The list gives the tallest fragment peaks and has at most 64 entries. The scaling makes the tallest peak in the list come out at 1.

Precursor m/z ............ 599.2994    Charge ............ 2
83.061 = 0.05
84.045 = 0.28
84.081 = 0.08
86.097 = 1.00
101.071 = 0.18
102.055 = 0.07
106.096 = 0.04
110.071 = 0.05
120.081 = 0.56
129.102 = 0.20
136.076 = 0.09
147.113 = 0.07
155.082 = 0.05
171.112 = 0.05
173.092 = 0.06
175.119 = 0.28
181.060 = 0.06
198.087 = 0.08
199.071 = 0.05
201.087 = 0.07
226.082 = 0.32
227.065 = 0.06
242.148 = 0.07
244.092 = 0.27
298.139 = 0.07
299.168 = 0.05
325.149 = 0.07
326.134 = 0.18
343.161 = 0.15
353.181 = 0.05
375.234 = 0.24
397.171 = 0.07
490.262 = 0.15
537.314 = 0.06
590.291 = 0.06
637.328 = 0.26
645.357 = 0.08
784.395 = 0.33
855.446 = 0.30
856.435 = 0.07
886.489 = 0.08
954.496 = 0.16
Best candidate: QDVAFFDTVR, 99%
Chemical formula: C54H80N14O17
Calculated mass: 1196.5826 Da
Error: +1.4 ppm
Bonds covered: 7 of 9
Order not shown by the fragments: Q1-D2, T8-V9
Assigned peaks: 84.045 [imm Q-17] | 101.071 [a1] | 120.081 [imm F] | 171.112 [VA internal] | 175.119 [y1] | 226.082 [b2-18] | 227.065 [b2-17] | 244.092 [b2] | 325.149 [b3-18] | 326.134 [b3-17] | 343.161 [b3] | 375.234 [y3] | 397.171 [b4-17] | 490.262 [y4] | 590.291 [p-18^2] | 637.328 [y5] | 784.395 [y6] | 954.496 [y8]

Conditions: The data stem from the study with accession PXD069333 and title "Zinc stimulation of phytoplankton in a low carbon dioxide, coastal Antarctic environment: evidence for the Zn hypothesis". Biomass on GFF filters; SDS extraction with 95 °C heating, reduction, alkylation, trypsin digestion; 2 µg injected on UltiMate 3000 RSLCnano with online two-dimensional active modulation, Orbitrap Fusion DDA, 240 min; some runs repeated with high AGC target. Sample details: organism: marine phytoplankton community (marine metagenome); material: seawater particulate biomass on GFF filter; setting: coastal Antarctic surface ocean, shipboard incubation; treatment: iron. Cleaved with trypsin. Which instrument? Orbitrap Fusion.